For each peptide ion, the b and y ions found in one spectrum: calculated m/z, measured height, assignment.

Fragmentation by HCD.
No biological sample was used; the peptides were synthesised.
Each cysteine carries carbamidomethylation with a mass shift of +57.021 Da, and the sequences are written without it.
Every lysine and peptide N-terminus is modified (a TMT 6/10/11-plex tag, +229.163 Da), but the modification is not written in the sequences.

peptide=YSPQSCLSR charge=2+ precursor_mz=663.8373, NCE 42
175.119; 100 [y1]
262.151; 21 [y2]
375.235; 15 [y3]
393.234; 82 [b1]
424.208; 3 [y7++]
467.724; 2 [y8++]
480.266; 92 [b2]
535.266; 9 [y4]
577.318; 2 [b3]
622.298; 13 [y5]
705.377; 30 [b4]
750.356; 5 [y6]
792.409; 19 [b5]
847.409; 41 [y7]
934.441; 36 [y8]
952.440; 15 [b6]
1065.524; 3 [b7]

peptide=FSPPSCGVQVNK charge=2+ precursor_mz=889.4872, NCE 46
376.276; 35 [y1]
377.239; 100 [b1]
437.271; 5 [y6++]
464.271; 64 [b2]
490.319; 44 [y2]
561.323; 5 [b3]
589.387; 22 [y3]
717.446; 16 [y4]
745.408; 4 [b5]
816.514; 2 [y5]
873.536; 5 [y6]
905.439; 4 [b6]
962.460; 8 [b7]
1033.566; 6 [y7]
1061.529; 2 [b8]
1120.598; 3 [y8]
1217.651; 3 [y9]
1314.704; 1 [y10]

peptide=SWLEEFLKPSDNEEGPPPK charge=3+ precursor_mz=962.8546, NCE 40
237.168; 2 [y2++]
285.694; 6 [y3++]
317.202; 69 [b1]
334.221; 3 [y4++]
376.276; 62 [y1]
473.328; 65 [y2]
503.282; 59 [b2]
570.381; 100 [y3]
616.366; 47 [b3]
667.434; 84 [y4]
724.456; 76 [y5]
745.408; 57 [b4]
746.434; 81 [b8++]
838.477; 6 [b10++]
853.498; 16 [y6]
874.451; 81 [b5]
876.980; 8 [y12++]
895.990; 35 [b11++]
933.522; 3 [y13++]
953.012; 9 [b12++]
982.541; 9 [y7]
1007.057; 4 [y14++]
1017.533; 11 [b13++]
1021.519; 70 [b6]
1071.578; 3 [y15++]
1082.054; 11 [b14++]
1096.584; 21 [y8]
1110.565; 19 [b15++]
1134.603; 44 [b7]
1159.091; 2 [b16++]
1192.641; 3 [y17++]
1211.611; 5 [y9]
1298.643; 5 [y10]
1395.695; 30 [y11]
1491.861; 11 [b8]

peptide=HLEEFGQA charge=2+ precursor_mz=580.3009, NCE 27
218.114; 25 [y2]
275.135; 20 [y3]
367.229; 14 [b1]
369.703; 60 [b4++]
422.203; 10 [y4]
443.237; 60 [b5++]
471.748; 77 [b6++]
535.777; 100 [b7++]
609.356; 34 [b3]
738.398; 90 [b4]
885.467; 64 [b5]
942.488; 61 [b6]

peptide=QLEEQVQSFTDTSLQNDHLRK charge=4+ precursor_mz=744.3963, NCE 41
120.081; 39 [immonium F]
358.229; 45 [b1]
376.276; 53 [y1]
391.764; 59 [y4++]
471.313; 60 [b2]
506.298; 6 [y6++]
570.328; 13 [y7++]
600.355; 91 [b3]
626.870; 15 [y8++]
645.461; 5 [y3]
670.386; 20 [y9++]
720.910; 39 [y10++]
729.398; 78 [b4]
778.423; 27 [y11++]
782.520; 21 [y4]
828.947; 27 [y12++]
857.457; 100 [b5]
902.481; 12 [y13++]
945.997; 10 [y14++]
956.525; 29 [b6]
1011.590; 6 [y6]
1084.584; 5 [b7]
1139.648; 5 [y7]

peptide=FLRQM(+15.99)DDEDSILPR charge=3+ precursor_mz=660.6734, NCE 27
175.119; 18 [y1]
272.172; 28 [y2]
323.716; 13 [b3++]
377.239; 4 [b1]
385.256; 11 [y3]
387.745; 5 [b4++]
461.263; 4 [b5++]
490.323; 6 [b2]
498.340; 3 [y4]
518.776; 38 [b6++]
576.289; 58 [b7++]
585.372; 86 [y5]
640.811; 11 [b8++]
698.324; 100 [b9++]
700.399; 19 [y6]
741.840; 26 [b10++]
798.382; 28 [b11++]
802.391; 8 [y13++]
829.441; 31 [y7]
854.924; 26 [b12++]
944.468; 20 [y8]
1059.495; 5 [y9]

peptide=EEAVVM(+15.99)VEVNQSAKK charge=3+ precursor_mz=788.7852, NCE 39
359.213; 36 [b1]
367.270; 4 [y2++]
376.276; 37 [y1]
402.789; 10 [y3++]
446.305; 11 [y4++]
488.255; 52 [b2]
510.334; 11 [y5++]
559.292; 77 [b3]
567.356; 18 [y6++]
616.890; 19 [y7++]
658.361; 100 [b4]
681.411; 8 [y8++]
730.945; 10 [y9++]
733.534; 12 [y2]
757.429; 67 [b5]
804.571; 11 [y3]
891.603; 18 [y4]
904.465; 11 [b6]
995.040; 1 [b14++]
1003.571; 3 [y14++]
1019.661; 6 [y5]
1133.704; 13 [y6]
1232.773; 6 [y7]
1361.815; 5 [y8]
1460.884; 2 [y9]

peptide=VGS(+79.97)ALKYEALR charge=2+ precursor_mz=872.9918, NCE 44
175.119; 100 [y1]
288.203; 14 [y2]
329.239; 50 [b1]
359.240; 53 [y3]
386.260; 37 [b2]
488.283; 8 [y4]
651.346; 14 [y5]
1008.604; 3 [y6]
1121.688; 3 [y7]
1192.725; 4 [y8]